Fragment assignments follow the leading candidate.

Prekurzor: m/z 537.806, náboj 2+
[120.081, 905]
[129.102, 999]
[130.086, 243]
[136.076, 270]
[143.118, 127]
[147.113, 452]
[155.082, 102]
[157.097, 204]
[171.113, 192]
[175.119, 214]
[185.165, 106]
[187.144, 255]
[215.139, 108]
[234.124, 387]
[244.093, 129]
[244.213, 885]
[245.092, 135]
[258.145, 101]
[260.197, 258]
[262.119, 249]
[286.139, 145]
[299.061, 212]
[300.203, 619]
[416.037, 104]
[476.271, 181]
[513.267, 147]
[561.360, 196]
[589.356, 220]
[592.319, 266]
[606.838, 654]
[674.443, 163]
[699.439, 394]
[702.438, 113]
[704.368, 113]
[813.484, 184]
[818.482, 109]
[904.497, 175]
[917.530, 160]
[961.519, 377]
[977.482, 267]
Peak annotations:
y_1	147.113
y_2	260.197
y_4	476.271
y_5	589.356
y_6	702.438
y_8	904.497
y_9	961.519
b_2	171.113
b_3	258.145
y_1-H2O	129.102
y_1-NH3	130.086
a_2	143.118
Interpretation: LGSDIISEIK
Probability: 99%
Modified residues: none | Chemical formula: C47H83N11O17 | Monoisotopic mass: 1073.5968 Da | Explained intensity: 31% | Organism: Entamoeba histolytica | Precursor neutral mass: 1073.597 Da | Stretches of unproven order: S7-E8

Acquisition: Sample: Entamoeba histolytica HM-1:IMSS. Sample details: strain: HM-1:IMSS; material: trophozoites; genotype: empty vector (pEhEx-HA mock); treatment: DSP crosslinking; medium: BIS medium; extract: anti-HA co-immunoprecipitation eluate. Proteins were proteolysed with trypsin. Spectra from Orbitrap Fusion Lumos.